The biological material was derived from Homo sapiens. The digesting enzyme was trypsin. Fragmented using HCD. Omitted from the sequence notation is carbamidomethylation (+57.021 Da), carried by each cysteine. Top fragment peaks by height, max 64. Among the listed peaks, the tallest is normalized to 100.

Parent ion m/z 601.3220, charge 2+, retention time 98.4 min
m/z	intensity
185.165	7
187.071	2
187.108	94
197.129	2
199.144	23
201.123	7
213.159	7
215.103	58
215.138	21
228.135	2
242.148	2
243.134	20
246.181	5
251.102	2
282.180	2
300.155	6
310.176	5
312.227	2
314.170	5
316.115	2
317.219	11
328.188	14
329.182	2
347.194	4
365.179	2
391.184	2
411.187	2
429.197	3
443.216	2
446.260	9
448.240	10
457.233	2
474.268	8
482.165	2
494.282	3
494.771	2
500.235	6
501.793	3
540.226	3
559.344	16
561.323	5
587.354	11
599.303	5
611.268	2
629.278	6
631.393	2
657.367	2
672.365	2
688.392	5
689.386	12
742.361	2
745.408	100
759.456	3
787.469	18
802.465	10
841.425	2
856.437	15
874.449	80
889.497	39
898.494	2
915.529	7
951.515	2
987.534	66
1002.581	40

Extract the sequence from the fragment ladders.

The precursor is at m/z 601.3220, its charge is 2+, and its neutral mass is 1200.629 Da.

The y ions, taken from the C-terminus, build up from water plus a proton (19.018):
y2 246.181: +227.163 = a gap that could be K + V
y3 317.219: +71.038 = A
y4 446.260: +129.041 = E
y5 559.344: +113.084 = L/I
y6 688.392: +129.048 = E
y7 745.408: +57.016 = G
y8 874.449: +129.041 = a mass that would fit E
y9 987.534: +113.085 = L/I
Interval from the last y ion to the full peptide (MH+): 214.10 = a gap that could be D + V

b ladder from the N-terminus, baseline proton = 1.007:
b2 215.103: +214.096 = a gap that could be D + V
b3 328.188: +113.085 = L/I
b4 457.233: +129.045 = a mass that would fit E

Putting the steps together: [214.096 Da]L[129.045 Da]GELEA[227.163 Da]. This is not a full sequence. Read L as L or I.

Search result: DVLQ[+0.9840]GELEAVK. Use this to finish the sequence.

- DV: calculated 214.095, observed 214.096
- Q[+0.9840]: calculated 129.043, observed 129.045
- VK: calculated 227.163, observed 227.163
Total: 1200.624 Da calculated, 1200.629 Da from the precursor.

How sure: very high
What each peak is: 185.165: int. VL-28, 187.071: int. Q[+0.9840]G, 187.108: a2, 213.159: int. VL, 215.103: b2, 215.138: int. LQ[+0.9840]-28, 243.134: int. LQ[+0.9840], 246.181: y2, 300.155: int. LQ[+0.9840]G, 310.176: b3-18, 314.170: int. LEA, 316.115: int. Q[+0.9840]GE, 317.219: y3, 328.188: b3, 429.197: int. LQ[+0.9840]GE, 443.216: int. ELEA, 446.260: y4, 457.233: b4, 559.344: y5, 688.392: y6, 745.408: y7, 856.437: y8-18, 874.449: y8, 987.534: y9